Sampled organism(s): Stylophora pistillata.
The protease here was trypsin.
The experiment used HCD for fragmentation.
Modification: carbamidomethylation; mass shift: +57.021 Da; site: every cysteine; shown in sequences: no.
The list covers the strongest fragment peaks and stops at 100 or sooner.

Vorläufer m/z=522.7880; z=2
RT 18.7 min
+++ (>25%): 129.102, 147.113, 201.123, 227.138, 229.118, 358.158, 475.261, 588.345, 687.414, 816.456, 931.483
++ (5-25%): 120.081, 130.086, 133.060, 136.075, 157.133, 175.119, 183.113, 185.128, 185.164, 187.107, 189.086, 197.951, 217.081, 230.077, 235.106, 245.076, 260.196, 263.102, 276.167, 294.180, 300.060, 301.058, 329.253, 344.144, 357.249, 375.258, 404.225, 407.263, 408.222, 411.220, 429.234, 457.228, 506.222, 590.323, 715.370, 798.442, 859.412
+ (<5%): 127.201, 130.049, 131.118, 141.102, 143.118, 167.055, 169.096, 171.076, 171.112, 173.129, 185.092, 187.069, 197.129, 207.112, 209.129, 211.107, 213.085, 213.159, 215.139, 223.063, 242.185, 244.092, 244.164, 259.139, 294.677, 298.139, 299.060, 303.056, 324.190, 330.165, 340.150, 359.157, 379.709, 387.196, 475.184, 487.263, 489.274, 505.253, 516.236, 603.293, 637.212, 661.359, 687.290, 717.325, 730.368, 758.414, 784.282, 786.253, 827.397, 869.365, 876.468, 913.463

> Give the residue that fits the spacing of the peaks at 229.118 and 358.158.
The gap equals 129.040 and corresponds to glutamate (E), which has a residue mass of 129.043.

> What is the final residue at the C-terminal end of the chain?
Arginine, written R.

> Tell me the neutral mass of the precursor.
M = (m/z − 1.00728) × 2 = 1043.561 Da.

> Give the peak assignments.
internal IA-CO at 157.133, y1 at 175.119, internal IA at 185.128, internal VI-CO at 185.164, a2 at 201.123, b2-H2O at 211.107, internal VI at 213.159, internal DE-CO at 217.081, b2 at 229.118, internal DE at 245.076, y2-NH3 at 259.139, y2 at 276.167, y5²⁺ at 294.677, a3 at 330.165, b3-H2O at 340.150, internal DEV at 344.144, b3 at 358.158, y3-NH3 at 387.196, y3 at 404.225, a4 at 429.234, b4 at 457.228, y4 at 475.261, y5 at 588.345, y6 at 687.414, y7-H2O at 798.442, y7 at 816.456, y8 at 931.483

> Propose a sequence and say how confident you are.
IDEVIAQTR
How sure: confident, 99%
Not ruled out: none

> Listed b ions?
b2, b3 and b4.

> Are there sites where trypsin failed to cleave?
No missed cleavages.

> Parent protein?
Signal recognition particle subunit SRP68 (Srp68, A0A2B4SSQ6), residues 279 to 287.

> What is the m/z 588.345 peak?
The signal at m/z 588.345 corresponds to y5, namely the last 5 residues (IAQTR), charge 1+.